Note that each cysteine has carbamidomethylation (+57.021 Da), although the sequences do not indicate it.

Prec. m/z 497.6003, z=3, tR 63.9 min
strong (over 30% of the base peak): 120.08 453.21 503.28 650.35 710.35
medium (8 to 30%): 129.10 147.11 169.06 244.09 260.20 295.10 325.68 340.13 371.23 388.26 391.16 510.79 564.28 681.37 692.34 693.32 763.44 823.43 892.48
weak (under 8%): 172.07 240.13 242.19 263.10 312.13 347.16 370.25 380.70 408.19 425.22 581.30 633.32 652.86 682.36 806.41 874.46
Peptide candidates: {"EGGNLKEIFDQLK": "very high"}
Modified residues: none | Theoretical neutral mass: 1489.7777 Da | Precursor mass error: +0.9 ppm | Cleavages seen: 11 of 12 | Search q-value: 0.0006 | Order not fixed by the main ion series: N4-L5
Fragment matches:
120.08: immonium F
129.10: y1-H2O
147.11: y1
169.06: b2-H2O
172.07: GN internal
242.19: y2-H2O
244.09: b3
260.20: y2
263.10: FD internal
325.68: y5++
340.13: b4-H2O
370.25: y3-H2O
371.23: y3-NH3
388.26: y3
391.16: FDQ internal
453.21: b5-H2O
503.28: y4
510.79: y8++
581.30: b6-H2O
633.32: y5-NH3
650.35: y5
652.86: y11++
681.37: y12++
710.35: b7-H2O
763.44: y6
823.43: b8-H2O
874.46: y7-H2O
892.48: y7

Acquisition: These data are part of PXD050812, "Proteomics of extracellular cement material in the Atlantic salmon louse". In terms of species, the sample is from Lepeophtheirus salmonis. The sample: material: cement (egg string material); time: adult female; extract: SDS-PAGE gel band at 100 kDa. Protein cleavage by trypsin. Spectra from Orbitrap Eclipse, fragmentation method HCD.